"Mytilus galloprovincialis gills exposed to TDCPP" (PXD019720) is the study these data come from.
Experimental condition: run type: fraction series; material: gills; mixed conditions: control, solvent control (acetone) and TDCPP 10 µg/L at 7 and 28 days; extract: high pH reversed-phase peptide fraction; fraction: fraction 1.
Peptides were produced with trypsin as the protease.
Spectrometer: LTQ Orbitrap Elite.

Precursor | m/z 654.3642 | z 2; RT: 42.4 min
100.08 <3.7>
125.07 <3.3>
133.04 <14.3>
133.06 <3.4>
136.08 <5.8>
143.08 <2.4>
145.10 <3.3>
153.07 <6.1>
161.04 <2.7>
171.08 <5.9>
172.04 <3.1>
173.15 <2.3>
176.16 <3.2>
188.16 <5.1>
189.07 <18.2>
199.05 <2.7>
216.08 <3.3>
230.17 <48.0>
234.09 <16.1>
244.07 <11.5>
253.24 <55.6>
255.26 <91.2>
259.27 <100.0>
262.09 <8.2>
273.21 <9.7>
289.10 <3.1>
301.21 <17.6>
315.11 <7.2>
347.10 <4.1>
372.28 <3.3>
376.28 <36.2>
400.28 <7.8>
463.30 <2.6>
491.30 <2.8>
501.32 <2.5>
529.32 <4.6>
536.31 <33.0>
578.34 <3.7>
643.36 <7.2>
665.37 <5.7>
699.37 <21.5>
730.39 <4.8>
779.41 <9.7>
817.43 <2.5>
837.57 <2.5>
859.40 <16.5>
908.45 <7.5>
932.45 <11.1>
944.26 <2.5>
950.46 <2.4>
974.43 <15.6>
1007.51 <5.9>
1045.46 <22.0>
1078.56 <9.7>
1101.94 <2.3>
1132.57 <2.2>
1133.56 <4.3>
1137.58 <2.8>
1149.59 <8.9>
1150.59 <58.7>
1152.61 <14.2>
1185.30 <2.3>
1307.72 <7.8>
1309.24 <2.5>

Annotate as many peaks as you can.
whole tag at 230.17 | a1 at 273.21 | b1 at 301.21 | a2 at 372.28 | y1 at 376.28 | b2 at 400.28 | y2 at 491.30 | a3 at 501.32 | b3 at 529.32 | y3 at 578.34 | b4 at 643.36 | y4 at 665.37 | b5 at 730.39 | y5 at 779.41 | b6 at 817.43 | y6 at 908.45 | b7 at 932.45 | y7 at 1007.51 | prec at 1307.72

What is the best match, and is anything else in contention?
[+229.1629]-AVENSSDK[+229.1629]
Estimated probability: 99%